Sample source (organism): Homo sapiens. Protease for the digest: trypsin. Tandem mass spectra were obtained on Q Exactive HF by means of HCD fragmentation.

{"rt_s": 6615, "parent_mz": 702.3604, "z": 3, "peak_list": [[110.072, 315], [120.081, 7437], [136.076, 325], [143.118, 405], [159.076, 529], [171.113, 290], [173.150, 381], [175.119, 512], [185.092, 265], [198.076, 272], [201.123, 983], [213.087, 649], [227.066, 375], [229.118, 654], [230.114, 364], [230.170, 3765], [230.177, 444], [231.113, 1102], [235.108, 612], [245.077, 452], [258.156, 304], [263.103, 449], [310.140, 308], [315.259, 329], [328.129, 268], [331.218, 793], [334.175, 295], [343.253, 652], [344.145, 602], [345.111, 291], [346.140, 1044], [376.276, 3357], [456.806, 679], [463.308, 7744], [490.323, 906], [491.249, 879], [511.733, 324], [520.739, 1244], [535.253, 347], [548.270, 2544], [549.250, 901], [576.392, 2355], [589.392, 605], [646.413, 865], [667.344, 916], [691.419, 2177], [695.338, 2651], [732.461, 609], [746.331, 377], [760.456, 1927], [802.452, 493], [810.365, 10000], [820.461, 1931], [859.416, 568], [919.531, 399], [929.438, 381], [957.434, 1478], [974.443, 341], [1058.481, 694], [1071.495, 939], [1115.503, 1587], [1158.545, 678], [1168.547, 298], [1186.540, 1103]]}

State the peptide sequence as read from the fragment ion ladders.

Precursor record: m/z 702.3604 | charge 3+ | neutral mass 2104.059 Da.

y ladder, read from the C-terminal end, beginning with water plus a proton (19.018):
y1 376.276: +357.258 = K(+229.16)
y2 463.308: +87.032 = S
y3 576.392: +113.084 = L/I
y4 691.419: +115.027 = D
y5 820.461: +129.042 = E
y6 919.531: +99.070 = V
From: last y ion; to: whole peptide (MH+); difference: 1185.54 = a gap, not read here

Beginning at a proton (1.007), read the b ions from the N-terminus:
b1 331.218: +330.211 = T with the terminal +229.16
b2 491.249: +160.031 = C(+57.02)
b3 548.270: +57.021 = G
b4 695.338: +147.068 = F
b5 810.365: +115.027 = D
b6 957.434: +147.069 = F
b7 1058.481: +101.047 = T
b8 1115.503: +57.022 = G
b9 1186.540: +71.037 = A

The peptide comes out as [TMT6plex]-TC[Carbamidomethyl]GFDFTGAVEDISK[TMT6plex], calculated mass 2104.055 Da. Telling L from I takes more than these masses.

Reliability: 0.99
Labelled peaks: immonium F at 120.08 | internal AV-CO at 143.12 | internal TG at 159.08 | internal AV at 171.11 | internal IS at 201.12 | internal ED-H2O at 227.07 | internal VE at 229.12 | internal TGA at 230.11 | intact tag at 230.17 | internal FD-CO at 235.11 | internal ED at 245.08 | internal FD at 263.10 | b1+ at 331.22 | internal VED at 344.15 | y1+ at 376.28 | y2+ at 463.31 | b2+ at 491.25 | b3+ at 548.27 | y3+ at 576.39 | a4+ at 667.34 | y4+ at 691.42 | b4+ at 695.34 | y5-H2O+ at 802.45 | b5+ at 810.37 | y5+ at 820.46 | y6+ at 919.53 | a6+ at 929.44 | b6+ at 957.43 | b7+ at 1058.48 | b8+ at 1115.50 | a9+ at 1158.55 | b9+ at 1186.54